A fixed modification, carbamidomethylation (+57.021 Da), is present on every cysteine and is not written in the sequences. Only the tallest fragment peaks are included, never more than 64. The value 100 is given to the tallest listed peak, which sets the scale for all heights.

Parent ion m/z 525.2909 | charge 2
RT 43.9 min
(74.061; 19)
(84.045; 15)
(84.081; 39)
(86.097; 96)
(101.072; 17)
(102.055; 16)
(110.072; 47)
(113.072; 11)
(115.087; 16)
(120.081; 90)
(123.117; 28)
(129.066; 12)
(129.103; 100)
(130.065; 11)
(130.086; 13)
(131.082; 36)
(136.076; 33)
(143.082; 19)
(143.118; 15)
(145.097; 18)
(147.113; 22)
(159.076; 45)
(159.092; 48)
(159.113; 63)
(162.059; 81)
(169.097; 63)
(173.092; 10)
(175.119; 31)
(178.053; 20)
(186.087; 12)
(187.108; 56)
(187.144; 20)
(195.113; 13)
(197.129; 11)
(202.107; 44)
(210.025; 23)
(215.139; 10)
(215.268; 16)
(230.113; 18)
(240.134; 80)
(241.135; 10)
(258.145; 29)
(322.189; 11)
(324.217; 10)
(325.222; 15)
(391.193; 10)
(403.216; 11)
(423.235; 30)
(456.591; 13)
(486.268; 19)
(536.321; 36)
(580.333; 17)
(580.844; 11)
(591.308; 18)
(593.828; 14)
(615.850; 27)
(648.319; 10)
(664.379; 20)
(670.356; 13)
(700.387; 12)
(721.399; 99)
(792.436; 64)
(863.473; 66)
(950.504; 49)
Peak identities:
322.189 y2
423.235 y3
536.321 y4
664.379 y5
721.399 y6
792.436 y7
863.473 y8
950.504 y9
187.108 b2
258.145 b3
169.097 b2-H2O
240.134 b3-H2O
159.113 a2
115.087 internal AA-CO
129.066 internal AG
131.082 internal SA-CO
143.082 internal AA
159.076 internal SA
186.087 internal GQ
187.144 internal IT-CO
197.129 internal IT-H2O
215.139 internal IT
230.113 internal SAA
74.061 immonium T
84.045 immonium Q-NH3
86.097 immonium L/I
101.072 immonium Q
120.081 immonium F
Peptide matches: {"VSAAGQITRF": "99%"}
PTMs: none
Formula: C46H76N14O14
Theoretical neutral mass: 1048.5665 Da
Precursor mass error: +0.7 ppm
Intensity explained: 56%
Backbone bonds with an ion: 8 of 9
Species: Ectocarpus siliculosus
Neutral mass: 1048.567 Da

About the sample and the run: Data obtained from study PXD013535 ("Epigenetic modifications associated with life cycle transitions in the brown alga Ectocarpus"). Species of origin: Ectocarpus siliculosus. Conditions of this sample: strain: Ec32; material: histones from isolated nuclei; extract: acid-extracted histones, SDS-PAGE gel band, protease digest. The peptides result from digestion with trypsin. Instrument and fragmentation method: Q Exactive HF-X, HCD.